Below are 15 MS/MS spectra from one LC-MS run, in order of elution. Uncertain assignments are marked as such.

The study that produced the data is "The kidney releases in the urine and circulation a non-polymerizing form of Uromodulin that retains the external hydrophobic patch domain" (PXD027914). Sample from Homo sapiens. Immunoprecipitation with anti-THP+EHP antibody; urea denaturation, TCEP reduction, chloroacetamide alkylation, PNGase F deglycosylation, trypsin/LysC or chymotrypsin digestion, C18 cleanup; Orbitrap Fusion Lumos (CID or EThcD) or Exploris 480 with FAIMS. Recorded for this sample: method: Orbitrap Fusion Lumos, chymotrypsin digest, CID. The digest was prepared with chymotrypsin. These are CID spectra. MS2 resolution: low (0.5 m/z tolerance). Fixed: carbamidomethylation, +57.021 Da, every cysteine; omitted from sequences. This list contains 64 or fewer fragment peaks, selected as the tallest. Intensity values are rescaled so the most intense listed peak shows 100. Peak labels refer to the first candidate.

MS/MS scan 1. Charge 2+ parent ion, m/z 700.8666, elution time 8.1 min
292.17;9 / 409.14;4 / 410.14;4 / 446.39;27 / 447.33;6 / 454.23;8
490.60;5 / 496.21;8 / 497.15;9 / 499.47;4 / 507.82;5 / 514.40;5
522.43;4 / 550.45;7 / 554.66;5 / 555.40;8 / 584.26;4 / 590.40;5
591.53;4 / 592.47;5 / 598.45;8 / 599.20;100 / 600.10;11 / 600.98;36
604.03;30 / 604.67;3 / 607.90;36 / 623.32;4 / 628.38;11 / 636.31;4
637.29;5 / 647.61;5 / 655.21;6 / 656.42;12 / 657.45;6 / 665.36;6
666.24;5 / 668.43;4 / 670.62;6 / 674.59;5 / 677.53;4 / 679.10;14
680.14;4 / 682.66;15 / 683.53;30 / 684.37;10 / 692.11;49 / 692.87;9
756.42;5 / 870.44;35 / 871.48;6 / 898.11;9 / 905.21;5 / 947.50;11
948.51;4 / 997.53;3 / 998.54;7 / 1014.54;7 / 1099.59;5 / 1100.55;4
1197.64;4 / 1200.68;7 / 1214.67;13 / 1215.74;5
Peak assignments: y6 at 628.38 | y8 +NQ at 870.44 | y9 +K at 998.54 | y10 +T at 1099.59 | y11 +T at 1200.68 | y11^2+ at 600.98 | b11 at 1214.67 | b11^2+ at 607.90 | b12^2+ +P at 656.42 | y5-H2O at 496.21 | y5-NH3 at 497.15 | b11-NH3 at 1197.64 | precursor-H2O^2+ at 692.11 | y8 13C at 871.48 | b11 13C at 1215.74
Candidates, best first:
#1 TVTTKNQNRGNPA: 99%
Calculated monoisotopic mass: 1399.7168 Da; Residues the ladder does not order: T1-V2, N6-Q7, N8-N11

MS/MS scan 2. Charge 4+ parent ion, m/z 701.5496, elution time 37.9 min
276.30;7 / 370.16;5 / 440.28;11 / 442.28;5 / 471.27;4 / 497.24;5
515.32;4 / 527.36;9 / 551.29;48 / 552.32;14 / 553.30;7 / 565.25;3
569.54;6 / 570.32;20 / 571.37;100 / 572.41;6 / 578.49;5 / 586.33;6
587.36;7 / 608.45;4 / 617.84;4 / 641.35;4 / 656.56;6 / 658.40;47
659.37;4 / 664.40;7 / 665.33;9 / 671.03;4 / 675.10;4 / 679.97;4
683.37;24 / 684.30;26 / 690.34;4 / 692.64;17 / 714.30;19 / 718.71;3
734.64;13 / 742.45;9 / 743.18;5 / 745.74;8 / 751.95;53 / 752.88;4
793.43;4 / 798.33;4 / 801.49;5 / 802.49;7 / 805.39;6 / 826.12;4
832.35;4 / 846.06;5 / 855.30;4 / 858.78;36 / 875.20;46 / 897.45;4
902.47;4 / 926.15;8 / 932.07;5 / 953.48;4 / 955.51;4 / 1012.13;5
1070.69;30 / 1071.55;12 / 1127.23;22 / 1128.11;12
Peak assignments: y5 at 551.29 | y6 +L at 664.40 | y7 +E at 793.43 | y8 +C at 953.48 | y12^2+ at 679.97 | y19^3+ at 734.64 | y22^3+ +CPD at 858.78 | b13^2+ at 751.95 | b15^2+ +ST at 846.06 | b16^2+ +C at 926.15 | b18^2+ +CE at 1070.69 | b19^2+ +L at 1127.23 | b23^3+ at 875.20 | b12-H2O^2+ or b18^3+ at 714.30 | y5 13C at 552.32
Candidates, best first:
#1 VMCPDARSRCPDGSTCCELPSGKY: 99%
Calculated monoisotopic mass: 2802.1652 Da; Residues the ladder does not order: V1-M2, C3-D5, A6-D12, S14-T15, P20-K23

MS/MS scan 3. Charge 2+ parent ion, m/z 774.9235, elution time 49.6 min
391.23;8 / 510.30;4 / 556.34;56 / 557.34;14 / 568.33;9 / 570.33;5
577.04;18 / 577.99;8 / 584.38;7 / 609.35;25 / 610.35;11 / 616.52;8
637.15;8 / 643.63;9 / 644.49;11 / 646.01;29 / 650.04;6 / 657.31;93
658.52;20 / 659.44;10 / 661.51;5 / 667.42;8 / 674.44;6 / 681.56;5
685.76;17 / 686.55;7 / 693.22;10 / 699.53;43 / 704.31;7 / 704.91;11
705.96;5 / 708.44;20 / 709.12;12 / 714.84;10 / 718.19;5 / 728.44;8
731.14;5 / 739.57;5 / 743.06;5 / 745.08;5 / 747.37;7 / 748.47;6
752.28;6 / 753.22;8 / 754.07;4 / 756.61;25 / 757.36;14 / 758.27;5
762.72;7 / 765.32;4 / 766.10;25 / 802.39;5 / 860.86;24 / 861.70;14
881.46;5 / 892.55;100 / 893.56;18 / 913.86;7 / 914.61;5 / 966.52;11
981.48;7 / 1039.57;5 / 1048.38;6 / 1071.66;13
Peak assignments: y6 at 657.31 | y9 +PNL at 981.48 | b5 at 568.33 | b8 +PNL at 892.55 | b13^2+ at 708.44 | b13-H2O^2+ at 699.53 | precursor-H2O^2+ at 766.10 | b8 13C at 893.56
Candidates, best first:
#1 ILARNPNLPPETVD: 90%
Calculated monoisotopic mass: 1547.8308 Da; Residues the ladder does not order: I1-N5, P6-L8, P9-V13

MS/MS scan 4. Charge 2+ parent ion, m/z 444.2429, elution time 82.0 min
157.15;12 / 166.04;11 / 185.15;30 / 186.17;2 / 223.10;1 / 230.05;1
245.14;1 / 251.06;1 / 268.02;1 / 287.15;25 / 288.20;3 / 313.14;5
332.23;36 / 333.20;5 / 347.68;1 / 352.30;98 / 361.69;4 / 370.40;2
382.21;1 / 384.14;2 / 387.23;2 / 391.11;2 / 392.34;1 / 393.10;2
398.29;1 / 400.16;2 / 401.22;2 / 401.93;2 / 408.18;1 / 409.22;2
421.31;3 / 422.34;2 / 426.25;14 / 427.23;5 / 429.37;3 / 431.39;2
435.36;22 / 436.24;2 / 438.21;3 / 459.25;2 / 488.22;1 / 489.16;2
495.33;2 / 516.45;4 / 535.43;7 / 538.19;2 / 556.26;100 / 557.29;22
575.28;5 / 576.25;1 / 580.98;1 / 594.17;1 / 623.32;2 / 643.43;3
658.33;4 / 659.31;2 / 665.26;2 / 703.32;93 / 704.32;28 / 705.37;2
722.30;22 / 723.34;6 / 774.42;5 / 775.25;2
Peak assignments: y1 +F at 166.04 | y5 at 556.26 | y6 +F at 703.32 | y6^2+ at 352.30 | y7 +A at 774.42 | b2 +LA at 185.15 | b3 +F at 332.23 | b4 +P at 429.37 | b7 +GHV at 722.30 | a2 at 157.15 | precursor-H2O^2+ at 435.36 | y5 13C at 557.29 | y6 13C at 704.32 | b7 13C at 723.34 | y7 13C at 775.25
Candidates, best first:
#1 LAFPGHVF: 95%
Calculated monoisotopic mass: 886.4701 Da; Residues the ladder does not order: G5-V7

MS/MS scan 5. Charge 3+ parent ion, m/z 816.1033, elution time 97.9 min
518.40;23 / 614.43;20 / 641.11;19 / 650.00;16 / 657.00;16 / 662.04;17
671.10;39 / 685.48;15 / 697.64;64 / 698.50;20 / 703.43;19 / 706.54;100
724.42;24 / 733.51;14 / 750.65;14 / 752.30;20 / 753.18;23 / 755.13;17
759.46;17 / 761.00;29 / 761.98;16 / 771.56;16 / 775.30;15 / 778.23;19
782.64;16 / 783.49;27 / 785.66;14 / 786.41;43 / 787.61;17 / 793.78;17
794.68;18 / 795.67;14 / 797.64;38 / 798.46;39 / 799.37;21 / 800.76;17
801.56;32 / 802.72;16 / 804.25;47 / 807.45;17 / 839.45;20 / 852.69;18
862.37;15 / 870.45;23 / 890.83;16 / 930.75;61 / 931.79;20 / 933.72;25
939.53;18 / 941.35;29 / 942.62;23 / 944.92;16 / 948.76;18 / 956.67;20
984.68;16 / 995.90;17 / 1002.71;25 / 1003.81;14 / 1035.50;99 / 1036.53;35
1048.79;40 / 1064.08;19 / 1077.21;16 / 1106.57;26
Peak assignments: y7 at 724.42 | y8 +N[Deamidated] at 839.45 | y10 +PV at 1035.50 | y11 +A at 1106.57 | y19^2+ at 930.75 | b9 at 956.67 | b12^2+ +VGD at 614.43 | b13^2+ +L at 671.10 | b14^2+ +A at 706.54 | b15^2+ +P at 755.13 | b16^2+ +V at 804.25 | b18^2+ +N[Deamidated]G at 890.83 | b19^2+ +T at 941.35 | b20^2+ +S at 984.68 | b21^2+ +Q at 1048.79 | b22^2+ +G at 1077.21 | b14-H2O^2+ at 697.64 | y10 13C at 1036.53
Candidates, best first:
#1 RSLTQGSLIVGDLAPVN[Deamidated]GTSQGKF: 98%
Calculated monoisotopic mass: 2445.2864 Da; Residues the ladder does not order: R1-Q5, G6-I9, V10-D12, K23-F24

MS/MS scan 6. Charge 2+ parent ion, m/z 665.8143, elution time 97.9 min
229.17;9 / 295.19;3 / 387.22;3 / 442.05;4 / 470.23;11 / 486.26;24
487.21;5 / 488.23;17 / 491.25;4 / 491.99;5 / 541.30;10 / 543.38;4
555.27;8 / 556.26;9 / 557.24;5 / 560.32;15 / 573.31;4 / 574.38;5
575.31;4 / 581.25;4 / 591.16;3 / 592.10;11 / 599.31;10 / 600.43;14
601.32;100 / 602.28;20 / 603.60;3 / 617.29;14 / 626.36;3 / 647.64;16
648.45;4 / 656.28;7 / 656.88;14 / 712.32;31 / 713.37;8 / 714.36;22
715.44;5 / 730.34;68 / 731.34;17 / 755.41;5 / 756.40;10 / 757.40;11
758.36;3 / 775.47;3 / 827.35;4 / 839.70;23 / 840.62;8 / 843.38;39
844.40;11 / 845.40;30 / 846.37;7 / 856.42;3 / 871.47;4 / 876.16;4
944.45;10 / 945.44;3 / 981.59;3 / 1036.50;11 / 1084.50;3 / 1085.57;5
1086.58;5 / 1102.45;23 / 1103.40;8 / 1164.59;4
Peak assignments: y2 +PL at 229.17 | y4 +PC at 486.26 | y5 +D at 601.32 | y6 +L at 714.36 | y7 +E at 843.38 | y8 +T at 944.45 | b4 at 387.22 | b5 +T at 488.23 | b6 +E at 617.29 | b7 +L at 730.34 | b8 +D at 845.40 | b10 +PC at 1102.45 | b5-H2O at 470.23 | b6-H2O at 599.31 | b7-H2O at 712.32 | b8-H2O at 827.35 | b10-H2O at 1084.50 | b10-NH3 at 1085.57 | precursor-H2O^2+ at 656.88 | y4 13C at 487.21 | y5 13C at 602.28 | y6 13C at 715.44 | b7 13C at 731.34 | y7 13C at 844.40 | b8 13C at 846.37 | y8 13C at 945.44 | b10-NH3 13C at 1086.58 | b10 13C at 1103.40
Candidates, best first:
#1 SLN[Deamidated]ATELDPCPL: 90%
Calculated monoisotopic mass: 1329.6122 Da; Residues the ladder does not order: S1-A4, P9-C10, P11-L12

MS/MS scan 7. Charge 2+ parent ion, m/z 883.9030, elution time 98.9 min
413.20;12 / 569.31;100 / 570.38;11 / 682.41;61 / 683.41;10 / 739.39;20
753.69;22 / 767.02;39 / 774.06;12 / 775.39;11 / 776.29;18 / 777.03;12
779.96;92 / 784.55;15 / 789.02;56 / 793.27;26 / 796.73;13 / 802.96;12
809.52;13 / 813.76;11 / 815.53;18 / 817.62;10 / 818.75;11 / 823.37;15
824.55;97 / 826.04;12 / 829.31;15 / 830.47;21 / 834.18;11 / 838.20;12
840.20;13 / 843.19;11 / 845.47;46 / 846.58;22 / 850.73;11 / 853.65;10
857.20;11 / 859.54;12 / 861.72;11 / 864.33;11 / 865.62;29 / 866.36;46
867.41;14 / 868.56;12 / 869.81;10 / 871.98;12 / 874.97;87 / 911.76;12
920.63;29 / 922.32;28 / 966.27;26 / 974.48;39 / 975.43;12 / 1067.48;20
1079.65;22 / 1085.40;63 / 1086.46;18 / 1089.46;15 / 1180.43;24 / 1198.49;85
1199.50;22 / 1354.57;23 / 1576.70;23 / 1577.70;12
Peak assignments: y8 at 793.27 | y9 +E at 922.32 | y10 +Y at 1085.40 | y11 +L at 1198.49 | y13 +GV at 1354.57 | b4 at 413.20 | b6 +GV at 569.31 | b7 +L at 682.41 | b8 +Y at 845.47 | b9 +E at 974.48 | b10 +D at 1089.46 | b15 at 1576.70 | precursor-H2O^2+ at 874.97 | b6 13C at 570.38 | b7 13C at 683.41 | b8 13C at 846.58 | b9 13C at 975.43 | y10 13C at 1086.46 | y11 13C at 1199.50 | b15 13C at 1577.70
Candidates, best first:
#1 TDPVGVLYEDGDDTVAT: 90%
Calculated monoisotopic mass: 1765.7894 Da; Residues the ladder does not order: T1-V4, G5-V6, G11-V15, A16-T17

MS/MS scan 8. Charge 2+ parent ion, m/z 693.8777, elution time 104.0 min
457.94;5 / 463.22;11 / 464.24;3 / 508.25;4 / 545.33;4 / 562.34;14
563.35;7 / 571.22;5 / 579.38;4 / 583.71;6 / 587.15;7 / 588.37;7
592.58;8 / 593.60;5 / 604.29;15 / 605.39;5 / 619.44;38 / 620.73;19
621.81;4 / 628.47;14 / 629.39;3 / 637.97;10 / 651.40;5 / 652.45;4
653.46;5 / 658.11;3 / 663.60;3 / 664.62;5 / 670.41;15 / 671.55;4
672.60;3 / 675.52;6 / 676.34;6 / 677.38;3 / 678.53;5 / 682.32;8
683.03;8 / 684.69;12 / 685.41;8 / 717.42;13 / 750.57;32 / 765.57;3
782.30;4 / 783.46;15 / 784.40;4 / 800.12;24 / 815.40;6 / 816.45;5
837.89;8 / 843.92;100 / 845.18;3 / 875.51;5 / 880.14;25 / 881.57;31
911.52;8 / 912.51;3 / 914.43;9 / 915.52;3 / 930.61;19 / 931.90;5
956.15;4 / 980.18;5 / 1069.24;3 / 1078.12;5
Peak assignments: y6 at 604.29 | y7 +I at 717.42 | b6 at 571.22 | b7 +V at 670.41 | b8 +I at 783.46 | b9 +Q at 911.52 | precursor-H2O^2+ at 684.69 | y6 13C at 605.39 | b7 13C at 671.55 | b8 13C at 784.40 | b9 13C at 912.51
Candidates, best first:
#1 LLGDTAVIQGDTAL: 90%
Calculated monoisotopic mass: 1385.7402 Da; Residues the ladder does not order: L1-A6, G10-L14

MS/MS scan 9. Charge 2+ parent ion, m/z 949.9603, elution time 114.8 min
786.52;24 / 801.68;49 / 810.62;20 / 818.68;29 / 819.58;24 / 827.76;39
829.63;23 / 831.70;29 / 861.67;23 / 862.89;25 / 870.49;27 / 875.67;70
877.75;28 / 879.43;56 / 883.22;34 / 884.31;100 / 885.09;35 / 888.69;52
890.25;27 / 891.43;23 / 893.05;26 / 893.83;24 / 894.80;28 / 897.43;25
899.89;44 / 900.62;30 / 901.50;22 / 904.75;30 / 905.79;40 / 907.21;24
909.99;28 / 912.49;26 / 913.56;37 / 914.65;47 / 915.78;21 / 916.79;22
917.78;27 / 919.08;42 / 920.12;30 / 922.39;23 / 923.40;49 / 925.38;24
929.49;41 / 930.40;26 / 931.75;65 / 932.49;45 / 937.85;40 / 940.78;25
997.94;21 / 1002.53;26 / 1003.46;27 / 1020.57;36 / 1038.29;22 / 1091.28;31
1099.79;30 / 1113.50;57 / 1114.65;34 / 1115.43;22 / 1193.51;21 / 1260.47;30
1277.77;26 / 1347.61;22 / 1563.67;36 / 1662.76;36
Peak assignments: y8 at 879.43 | y10 +PH at 1113.50 | y11 +F at 1260.47 | y12 +S at 1347.61 | y14 +SE at 1563.67 | y15 +V at 1662.76 | y16^2+ +H at 900.62 | b9 at 1020.57 | b9-H2O at 1002.53 | precursor-H2O^2+ at 940.78 | y10 13C at 1114.65
Candidates, best first:
#1 VHVSESFPHPGFN[Deamidated]MSLL: 85%
Calculated monoisotopic mass: 1897.9033 Da; Residues the ladder does not order: S4-E5, P8-H9, P10-L17

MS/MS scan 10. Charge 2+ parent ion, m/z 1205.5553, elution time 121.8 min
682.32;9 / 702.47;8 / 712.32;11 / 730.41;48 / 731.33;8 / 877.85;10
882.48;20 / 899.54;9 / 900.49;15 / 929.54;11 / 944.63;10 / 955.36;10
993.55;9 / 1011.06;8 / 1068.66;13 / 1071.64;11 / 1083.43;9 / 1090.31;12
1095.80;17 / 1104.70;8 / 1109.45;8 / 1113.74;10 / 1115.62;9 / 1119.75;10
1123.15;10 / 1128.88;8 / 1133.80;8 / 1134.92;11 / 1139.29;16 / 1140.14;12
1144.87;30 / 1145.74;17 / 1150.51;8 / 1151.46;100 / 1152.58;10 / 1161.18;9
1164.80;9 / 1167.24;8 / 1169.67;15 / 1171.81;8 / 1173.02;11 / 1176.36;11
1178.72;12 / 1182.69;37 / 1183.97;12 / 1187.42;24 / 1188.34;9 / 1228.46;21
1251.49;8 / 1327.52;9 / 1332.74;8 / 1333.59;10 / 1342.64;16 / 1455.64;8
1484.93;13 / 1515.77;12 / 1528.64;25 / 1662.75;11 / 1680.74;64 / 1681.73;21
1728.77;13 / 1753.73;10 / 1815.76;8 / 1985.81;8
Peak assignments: y7 at 682.32 | y9 +SL at 882.48 | y11 +GE at 1068.66 | y12 +C at 1228.46 | y13 +V at 1327.52 | y14 +Q at 1455.64 | y16 +PQ at 1680.74 | b7 at 730.41 | b9 +PQ at 955.36 | b10 +Q at 1083.43 | b11 +V at 1182.69 | b12 +C at 1342.64 | b14 +GE at 1528.64 | b16 +SL at 1728.77 | b17 +S at 1815.76 | b19 +GI at 1985.81 | y10-H2O at 993.55 | y16-H2O at 1662.75 | b7-H2O at 712.32 | a7 at 702.47 | b7 13C at 731.33 | y16 13C at 1681.73
Candidates, best first:
#1 TGALCQVPQQVCGESLSGIN[Deamidated]GSF: 85%
Calculated monoisotopic mass: 2409.0941 Da; Residues the ladder does not order: T1-V7, P8-Q9, G13-E14, S15-L16, G18-I19, N20-F23

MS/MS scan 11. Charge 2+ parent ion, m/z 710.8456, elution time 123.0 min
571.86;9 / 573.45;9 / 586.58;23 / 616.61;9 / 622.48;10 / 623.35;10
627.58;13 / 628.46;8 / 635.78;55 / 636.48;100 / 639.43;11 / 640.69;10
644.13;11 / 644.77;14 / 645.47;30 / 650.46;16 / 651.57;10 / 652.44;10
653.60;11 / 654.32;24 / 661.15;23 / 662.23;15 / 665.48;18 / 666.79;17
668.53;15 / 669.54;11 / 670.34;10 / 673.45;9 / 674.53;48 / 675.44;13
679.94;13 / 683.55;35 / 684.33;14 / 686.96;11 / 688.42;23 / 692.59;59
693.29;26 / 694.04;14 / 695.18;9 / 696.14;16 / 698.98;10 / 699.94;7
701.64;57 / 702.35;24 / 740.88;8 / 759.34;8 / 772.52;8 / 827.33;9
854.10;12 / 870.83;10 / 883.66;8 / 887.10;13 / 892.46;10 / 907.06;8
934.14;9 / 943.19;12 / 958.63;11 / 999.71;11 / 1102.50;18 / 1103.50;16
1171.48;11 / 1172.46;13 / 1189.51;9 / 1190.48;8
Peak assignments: y6 at 661.15 | b7 at 759.34 | b10 +DEV at 1102.50 | b11 +S at 1189.51 | b11-H2O at 1171.48 | precursor-H2O^2+ at 701.64 | b11 13C at 1190.48
Candidates, best first:
#1 TYPPGGWDEVSVL with an M+1 precursor: 60%

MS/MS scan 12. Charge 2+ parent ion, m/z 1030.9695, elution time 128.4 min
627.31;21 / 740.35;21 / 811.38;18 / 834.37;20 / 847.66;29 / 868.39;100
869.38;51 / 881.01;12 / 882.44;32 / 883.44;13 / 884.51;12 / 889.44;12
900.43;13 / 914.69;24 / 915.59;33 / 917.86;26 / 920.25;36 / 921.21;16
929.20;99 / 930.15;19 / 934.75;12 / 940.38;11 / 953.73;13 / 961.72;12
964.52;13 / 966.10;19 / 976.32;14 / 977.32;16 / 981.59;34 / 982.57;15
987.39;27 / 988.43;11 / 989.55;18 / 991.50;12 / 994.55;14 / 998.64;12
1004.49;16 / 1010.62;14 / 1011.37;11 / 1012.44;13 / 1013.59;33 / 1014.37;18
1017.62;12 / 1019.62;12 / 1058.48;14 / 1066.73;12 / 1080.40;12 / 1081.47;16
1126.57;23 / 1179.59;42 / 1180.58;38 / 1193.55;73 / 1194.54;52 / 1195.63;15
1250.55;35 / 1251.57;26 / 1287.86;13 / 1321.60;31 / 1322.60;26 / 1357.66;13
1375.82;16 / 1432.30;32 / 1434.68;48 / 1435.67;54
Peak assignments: y5 at 627.31 | y6 +L at 740.35 | y7 +A at 811.38 | y8 +A at 882.44 | y9 +V at 981.59 | y11 +PD at 1193.55 | b8 at 868.39 | b10 +PD at 1080.40 | b11 +V at 1179.59 | b12 +A at 1250.55 | b13 +A at 1321.60 | b14 +L at 1434.68 | b8 13C at 869.38 | y8 13C at 883.44 | y9 13C at 982.57 | b11 13C at 1180.58 | y11 13C at 1194.54 | b12 13C at 1251.57 | b13 13C at 1322.60
Candidates, best first:
#1 FN[Deamidated]ASGRAYPDVAALSDGYW: 65%

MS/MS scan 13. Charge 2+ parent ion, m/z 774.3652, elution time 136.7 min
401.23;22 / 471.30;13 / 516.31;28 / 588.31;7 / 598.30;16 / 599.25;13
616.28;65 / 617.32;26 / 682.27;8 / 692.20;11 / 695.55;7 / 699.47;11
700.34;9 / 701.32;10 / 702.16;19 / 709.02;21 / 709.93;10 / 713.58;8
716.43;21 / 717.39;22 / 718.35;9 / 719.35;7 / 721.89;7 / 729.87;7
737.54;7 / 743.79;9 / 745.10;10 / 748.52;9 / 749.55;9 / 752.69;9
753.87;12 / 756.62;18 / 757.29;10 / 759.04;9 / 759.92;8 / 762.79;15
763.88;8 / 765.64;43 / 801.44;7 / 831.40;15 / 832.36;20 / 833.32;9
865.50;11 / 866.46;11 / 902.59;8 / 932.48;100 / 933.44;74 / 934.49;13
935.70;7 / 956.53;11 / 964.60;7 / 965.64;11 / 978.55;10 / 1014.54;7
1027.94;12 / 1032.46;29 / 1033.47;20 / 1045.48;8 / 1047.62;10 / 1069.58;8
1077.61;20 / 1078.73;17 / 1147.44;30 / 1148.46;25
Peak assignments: y4 at 401.23 | y5 +D at 516.31 | y7 +SL at 716.43 | y8 +D at 831.40 | y9 +T at 932.48 | y10 +I at 1045.48 | b5 at 616.28 | b6 +T at 717.39 | b7 +D at 832.36 | b9 +SL at 1032.46 | b10 +D at 1147.44 | b5-H2O at 598.30 | b9-H2O at 1014.54 | a5 at 588.31 | precursor-H2O^2+ at 765.64 | b5 13C at 617.32 | b6 13C at 718.35 | b7 13C at 833.32 | y9 13C at 933.44 | b9 13C at 1033.47 | b10 13C at 1148.46
Candidates, best first:
#1 SWN[Deamidated]NITDSLDPATL: 65%
#2 SWNN[Deamidated]ITDSLDPATL: 20%

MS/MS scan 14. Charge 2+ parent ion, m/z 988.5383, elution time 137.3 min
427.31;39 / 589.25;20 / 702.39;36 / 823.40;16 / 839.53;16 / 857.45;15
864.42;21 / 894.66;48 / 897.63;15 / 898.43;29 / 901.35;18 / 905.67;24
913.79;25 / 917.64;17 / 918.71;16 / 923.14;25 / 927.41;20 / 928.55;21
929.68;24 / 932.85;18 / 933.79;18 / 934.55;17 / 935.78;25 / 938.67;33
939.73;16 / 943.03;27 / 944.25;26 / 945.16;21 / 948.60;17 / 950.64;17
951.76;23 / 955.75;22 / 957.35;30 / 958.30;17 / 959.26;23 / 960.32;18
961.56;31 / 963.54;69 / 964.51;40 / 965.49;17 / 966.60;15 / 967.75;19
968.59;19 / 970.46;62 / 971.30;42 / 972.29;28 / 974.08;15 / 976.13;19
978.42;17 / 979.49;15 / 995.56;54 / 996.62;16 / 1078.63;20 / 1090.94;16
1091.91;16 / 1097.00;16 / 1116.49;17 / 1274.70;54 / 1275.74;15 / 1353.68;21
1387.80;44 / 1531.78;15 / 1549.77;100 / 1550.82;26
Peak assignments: y6 at 589.25 | y7 +L at 702.39 | y9 +PV at 898.43 | y10 +P at 995.56 | y13 +DDQ at 1353.68 | y15 +PV at 1549.77 | b4 at 427.31 | b10 at 1078.63 | b12 +PV at 1274.70 | b13 +L at 1387.80 | y15-H2O at 1531.78 | b9-H2O at 963.54 | b9-H2O 13C at 964.51 | y10 13C at 996.62 | b12 13C at 1275.74 | y15 13C at 1550.82
Candidates, best first:
#1 ITLVPVDDQPPVLNANTGL: 90%
Calculated monoisotopic mass: 1975.0626 Da; Residues the ladder does not order: I1-V4, P5-V6, D7-Q9, P11-V12, N14-L19

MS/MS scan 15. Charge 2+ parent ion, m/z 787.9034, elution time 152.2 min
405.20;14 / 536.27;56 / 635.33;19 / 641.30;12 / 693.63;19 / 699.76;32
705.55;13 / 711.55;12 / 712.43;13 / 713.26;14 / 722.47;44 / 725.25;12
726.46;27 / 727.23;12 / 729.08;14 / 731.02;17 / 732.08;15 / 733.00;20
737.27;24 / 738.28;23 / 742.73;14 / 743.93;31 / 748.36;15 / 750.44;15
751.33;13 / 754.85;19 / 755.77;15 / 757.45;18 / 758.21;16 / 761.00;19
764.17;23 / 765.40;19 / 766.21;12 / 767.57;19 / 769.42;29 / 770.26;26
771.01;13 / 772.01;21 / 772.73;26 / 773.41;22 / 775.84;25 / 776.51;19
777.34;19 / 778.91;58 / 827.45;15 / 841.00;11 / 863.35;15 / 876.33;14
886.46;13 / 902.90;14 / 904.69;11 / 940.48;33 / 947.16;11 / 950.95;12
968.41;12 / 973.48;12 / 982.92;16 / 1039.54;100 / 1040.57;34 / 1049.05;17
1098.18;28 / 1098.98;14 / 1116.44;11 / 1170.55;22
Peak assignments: y4 at 405.20 | y5 +M at 536.27 | y6 +V at 635.33 | y7 +L at 748.36 | y8 +D at 863.35 | b7 at 712.43 | b8 +D at 827.45 | b9 +L at 940.48 | b10 +V at 1039.54 | b11 +M at 1170.55 | precursor-H2O^2+ at 778.91 | b10 13C at 1040.57
Candidates, best first:
#1 IVSPSDLDLVMSEGL: 90%
Calculated monoisotopic mass: 1573.7909 Da; Residues the ladder does not order: I1-L7, S12-L15